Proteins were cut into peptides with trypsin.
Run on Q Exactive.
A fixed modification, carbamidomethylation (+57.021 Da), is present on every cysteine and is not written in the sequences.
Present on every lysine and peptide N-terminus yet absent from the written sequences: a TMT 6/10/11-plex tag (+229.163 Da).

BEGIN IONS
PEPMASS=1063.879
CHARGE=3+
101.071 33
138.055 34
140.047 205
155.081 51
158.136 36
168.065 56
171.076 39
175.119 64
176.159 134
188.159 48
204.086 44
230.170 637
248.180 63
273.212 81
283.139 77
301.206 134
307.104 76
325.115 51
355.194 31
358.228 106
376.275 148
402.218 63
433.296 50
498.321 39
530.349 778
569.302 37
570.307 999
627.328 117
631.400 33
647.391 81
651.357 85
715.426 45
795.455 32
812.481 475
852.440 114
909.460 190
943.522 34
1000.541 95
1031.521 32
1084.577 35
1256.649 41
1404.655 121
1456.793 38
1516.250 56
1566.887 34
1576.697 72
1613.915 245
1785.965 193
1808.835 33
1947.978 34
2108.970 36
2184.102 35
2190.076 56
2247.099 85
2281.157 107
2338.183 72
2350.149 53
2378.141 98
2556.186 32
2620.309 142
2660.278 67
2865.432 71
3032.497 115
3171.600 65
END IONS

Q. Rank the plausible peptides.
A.
1) AGPDGPQGPPGEDGDKGAQGMPGQPGK 99%

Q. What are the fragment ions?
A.
Q immonium: 101.071
int. GP: 155.081
tag ion: 230.170
a1+: 273.212
int. GPQ: 283.139
b1+: 301.206
b2+: 358.228
y1+: 376.275
y2+: 433.296
y3+: 530.349
b4+: 570.307
b5+: 627.328
y5+: 715.426
y6-NH3+: 795.455
y6+: 812.481
b7+: 852.440
b8+: 909.460
y7+: 943.522
y8+: 1000.541
b18++: 1031.521
y11+: 1256.649
b13+: 1404.655
b15+: 1576.697
y12+: 1613.915
y14+: 1785.965
y18+: 2184.102
b19+: 2190.076
b20+: 2247.099
y19+: 2281.157
y20+: 2338.183
a21+: 2350.149
b21+: 2378.141
y23+: 2620.309
b24+: 2660.278

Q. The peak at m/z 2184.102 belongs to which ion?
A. It is y18+ at m/z 2184.102: the last 18 residues (PGEDGDKGAQGMPGQPGK), charge 1+.

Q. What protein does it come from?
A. Uncharacterized protein (NEMVEDRAFT_v1g205488, A7S1U6), residues 276 to 302.

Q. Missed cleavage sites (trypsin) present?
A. 1 altogether: after K16.